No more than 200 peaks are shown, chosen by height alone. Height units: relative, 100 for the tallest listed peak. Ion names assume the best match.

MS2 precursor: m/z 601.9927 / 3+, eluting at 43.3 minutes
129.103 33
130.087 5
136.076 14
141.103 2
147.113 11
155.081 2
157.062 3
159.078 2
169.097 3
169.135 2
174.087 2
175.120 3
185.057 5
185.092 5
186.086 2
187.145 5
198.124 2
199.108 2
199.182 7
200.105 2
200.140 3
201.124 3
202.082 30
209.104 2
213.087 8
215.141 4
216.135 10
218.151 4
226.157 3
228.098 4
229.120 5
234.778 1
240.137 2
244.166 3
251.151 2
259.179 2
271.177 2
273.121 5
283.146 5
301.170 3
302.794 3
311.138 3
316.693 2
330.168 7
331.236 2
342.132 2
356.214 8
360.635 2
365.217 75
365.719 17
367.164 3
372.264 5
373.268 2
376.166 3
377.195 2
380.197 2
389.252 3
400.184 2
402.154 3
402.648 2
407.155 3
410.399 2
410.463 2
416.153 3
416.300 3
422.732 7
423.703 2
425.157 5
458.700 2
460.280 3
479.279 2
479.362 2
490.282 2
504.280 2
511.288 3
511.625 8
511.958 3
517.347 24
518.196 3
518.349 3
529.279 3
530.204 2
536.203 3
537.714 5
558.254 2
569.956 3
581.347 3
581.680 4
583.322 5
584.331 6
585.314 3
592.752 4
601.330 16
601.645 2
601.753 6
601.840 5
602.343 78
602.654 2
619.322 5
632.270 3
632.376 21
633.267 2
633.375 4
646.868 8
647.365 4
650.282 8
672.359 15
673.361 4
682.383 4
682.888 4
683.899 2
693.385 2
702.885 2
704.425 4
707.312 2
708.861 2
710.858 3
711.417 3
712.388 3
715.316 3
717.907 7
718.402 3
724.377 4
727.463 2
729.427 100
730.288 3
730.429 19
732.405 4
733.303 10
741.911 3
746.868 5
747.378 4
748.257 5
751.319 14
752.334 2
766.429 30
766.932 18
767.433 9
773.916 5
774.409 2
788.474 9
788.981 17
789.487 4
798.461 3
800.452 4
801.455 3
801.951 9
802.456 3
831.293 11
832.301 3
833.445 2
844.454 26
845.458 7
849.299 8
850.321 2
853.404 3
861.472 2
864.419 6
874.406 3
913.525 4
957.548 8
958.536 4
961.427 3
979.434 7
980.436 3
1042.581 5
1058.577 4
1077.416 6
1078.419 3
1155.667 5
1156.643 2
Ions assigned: 147.113 y1 | 218.151 y2 | 331.236 y3 | 460.280 y4 | 672.359 y6 | 800.452 y7 | 913.525 y8 | 1042.581 y9 | 1155.667 y10 | 646.868 y11²⁺ | 682.383 y12²⁺ | 717.907 y13²⁺ | 766.429 y14²⁺ | 511.288 y14³⁺ | 801.951 y15²⁺ | 202.082 b2 | 273.121 b3 | 129.103 y1-H2O | 130.087 y1-NH3 | 200.140 y2-H2O | 201.124 y2-NH3 | 185.057 b2-NH3 | 874.406 b9-NH3 | 174.087 a2 | 240.137 int. APA | 342.132 int. PDE | 377.195 int. PAAH | 490.282 int. PAAHL | 619.322 int. PAAHLE | 647.365 y11²⁺ M+1 | 673.361 y6 M+1 | 682.888 y12²⁺ M+1 | 766.932 y14²⁺ M+1 | 767.433 y14²⁺ M+2 | 801.455 y7 M+1 | 802.456 y15²⁺ M+1
Candidate: SNAPAAHLEIKPDELAK [very strong, 99%]
Error: +2.0 ppm; Share of listed intensity explained: 23%; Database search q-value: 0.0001; Taxon: Mus musculus; Order taken from the database: S1-N2, P12-D13

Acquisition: The sample was obtained from Mus musculus. Recorded for this sample: strain: NRAS-mutated mouse melanoma cells; material: cultured melanoma cells; medium: HAM F-12 with 10% fetal bovine serum; extract: anti-ARAF immunoprecipitation, on-bead tryptic digest. The sample was digested using trypsin. Instrument: Q Exactive HF-X, HCD.